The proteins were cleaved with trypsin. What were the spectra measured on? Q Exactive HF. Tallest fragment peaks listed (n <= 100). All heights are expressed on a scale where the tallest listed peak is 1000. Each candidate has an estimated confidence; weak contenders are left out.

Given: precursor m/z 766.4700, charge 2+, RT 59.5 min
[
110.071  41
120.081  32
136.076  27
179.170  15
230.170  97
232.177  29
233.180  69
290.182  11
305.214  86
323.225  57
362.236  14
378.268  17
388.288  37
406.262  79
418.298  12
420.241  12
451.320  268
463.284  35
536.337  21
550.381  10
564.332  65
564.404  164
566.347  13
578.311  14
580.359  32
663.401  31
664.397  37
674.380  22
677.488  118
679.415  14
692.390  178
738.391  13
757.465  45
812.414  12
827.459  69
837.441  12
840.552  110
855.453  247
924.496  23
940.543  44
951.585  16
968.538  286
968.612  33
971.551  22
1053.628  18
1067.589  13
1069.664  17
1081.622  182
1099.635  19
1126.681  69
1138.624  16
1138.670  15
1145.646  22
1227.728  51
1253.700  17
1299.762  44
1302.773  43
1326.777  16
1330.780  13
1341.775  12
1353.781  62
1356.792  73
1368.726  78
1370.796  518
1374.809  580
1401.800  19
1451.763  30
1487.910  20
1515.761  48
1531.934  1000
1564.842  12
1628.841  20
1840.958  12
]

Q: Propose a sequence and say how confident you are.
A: (tmtpro)-TGTQYLLK(tmtpro) [confident]

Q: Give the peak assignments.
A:
| m/z | ion |
|---|---|
| 1531.934 | parent |
| 968.538 | b_6 |
| 451.320 | y_1 |
| 855.453 | b_5 |
| 1081.622 | b_7 |
| 692.390 | b_4 |
| 564.404 | y_2 |
| 677.488 | y_3 |
| 840.552 | y_4 |
| 305.214 | intact tag |
| 406.262 | b_1 |
| 827.459 | a_5 |
| 1126.681 | y_7 |
| 564.332 | b_3 |
| 757.465 | parent-H2O++ |
| 940.543 | a_6 |
| 664.397 | a_4 |
| 463.284 | b_2 |
| 968.612 | y_5 |
| 136.076 | imm Y |
| 674.380 | b_4-H2O |
| 536.337 | a_3 |
| 1053.628 | a_7 |
| 378.268 | a_1 |
| 1069.664 | y_6 |
| 951.585 | y_5-NH3 |
| 837.441 | b_5-H2O |

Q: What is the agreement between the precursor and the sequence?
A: Taking 766.4706 as the calculated m/z, the error equals -0.8 ppm.